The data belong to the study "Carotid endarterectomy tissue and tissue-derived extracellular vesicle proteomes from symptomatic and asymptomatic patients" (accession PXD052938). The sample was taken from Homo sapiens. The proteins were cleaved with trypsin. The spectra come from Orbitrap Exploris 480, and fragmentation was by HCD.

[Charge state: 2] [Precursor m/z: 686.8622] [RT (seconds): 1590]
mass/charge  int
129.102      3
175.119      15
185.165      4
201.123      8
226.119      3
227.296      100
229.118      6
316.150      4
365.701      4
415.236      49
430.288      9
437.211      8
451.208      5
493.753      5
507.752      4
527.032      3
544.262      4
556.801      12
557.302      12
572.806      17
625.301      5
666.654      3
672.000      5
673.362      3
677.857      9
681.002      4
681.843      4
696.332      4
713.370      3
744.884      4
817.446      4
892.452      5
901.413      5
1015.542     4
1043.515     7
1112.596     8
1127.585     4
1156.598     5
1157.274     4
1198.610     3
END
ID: VESLDVGQDRVR
Confidence: 99%
Modifications: none | Chemical formula: C56H97N19O21 | Calculated monoisotopic mass: 1371.7106 Da | Mass error: -0.6 ppm | Bonds covered: 6 of 11 | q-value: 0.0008 | Protein: Collagen alpha-3(VI) chain (COL6A3, P12111) | Species: Homo sapiens | Cleavage: one end was not made by the enzyme
Peak identities: 175.119 is y1 | 201.123 is a2 | 229.118 is b2 | 316.150 is b3 | 365.701 is y6++ | 415.236 is y7++ | 430.288 is y3 | 544.262 is b5 | 572.806 is y10++ | 677.857 is precursor-H2O++ | 713.370 is y6-NH3 | 1127.585 is y10-NH3 | 1198.610 is b11